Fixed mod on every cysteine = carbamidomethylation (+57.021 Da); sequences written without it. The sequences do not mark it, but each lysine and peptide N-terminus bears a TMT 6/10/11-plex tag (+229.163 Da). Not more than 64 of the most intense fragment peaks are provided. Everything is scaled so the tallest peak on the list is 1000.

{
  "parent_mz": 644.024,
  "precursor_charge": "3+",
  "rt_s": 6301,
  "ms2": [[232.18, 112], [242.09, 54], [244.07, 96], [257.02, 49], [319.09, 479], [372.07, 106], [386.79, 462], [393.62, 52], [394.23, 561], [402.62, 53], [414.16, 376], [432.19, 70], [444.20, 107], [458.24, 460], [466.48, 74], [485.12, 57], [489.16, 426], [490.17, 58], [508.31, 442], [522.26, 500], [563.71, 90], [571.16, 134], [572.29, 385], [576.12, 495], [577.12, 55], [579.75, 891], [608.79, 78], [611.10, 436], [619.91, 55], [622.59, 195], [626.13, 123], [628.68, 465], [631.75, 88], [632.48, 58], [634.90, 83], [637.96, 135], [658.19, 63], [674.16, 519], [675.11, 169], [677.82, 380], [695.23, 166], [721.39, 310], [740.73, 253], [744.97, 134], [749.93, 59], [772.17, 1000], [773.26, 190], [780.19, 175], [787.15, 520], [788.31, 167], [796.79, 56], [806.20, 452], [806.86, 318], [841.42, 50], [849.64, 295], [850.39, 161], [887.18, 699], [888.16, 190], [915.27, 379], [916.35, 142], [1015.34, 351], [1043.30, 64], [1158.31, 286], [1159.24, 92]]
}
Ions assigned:
319.09	y3
386.79	y8^2+
414.16	b2
432.19	y4
444.20	y9^2+
489.16	y5
490.17	y5 13C
508.31	y10^2+
563.71	y11-NH3^2+ or y11-H2O^2+
572.29	y11^2+
576.12	y6
577.12	y6 13C
579.75	b8^2+
628.68	y12^2+ or b9^2+
637.96	prec-H2O^3+
658.19	y7-NH3
674.16	b4
677.82	b10^2+
721.39	b11^2+
740.73	b12-H2O^2+
772.17	y8
773.26	y8 13C
787.15	b5
788.31	b5 13C
806.20	b13^2+
849.64	b14^2+
887.18	y9
888.16	y9 13C
915.27	b6
916.35	b6 13C
1015.34	y10
1043.30	b7
1158.31	b8
1159.24	b8 13C
Match: ALPYLQQDPVSGLSGR
Match confidence: high
PTMs: only the fixed ones
Chemical formula: C83[13C]4H141N22[15N]O26
Calculated monoisotopic mass: 1929.0523 Da
Explained intensity: 71%
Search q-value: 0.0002
Protein: Voltage-dependent R-type calcium channel subunit alpha-1E (Cacna1e, Q61290)
Neutral mass: 1929.050 Da

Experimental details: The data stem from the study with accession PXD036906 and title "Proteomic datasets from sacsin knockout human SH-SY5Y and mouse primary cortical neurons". Origin (species): Mus musculus. The protease here was trypsin. Dissociation method: CID. The fragment scans are low resolution (about ±0.5 m/z).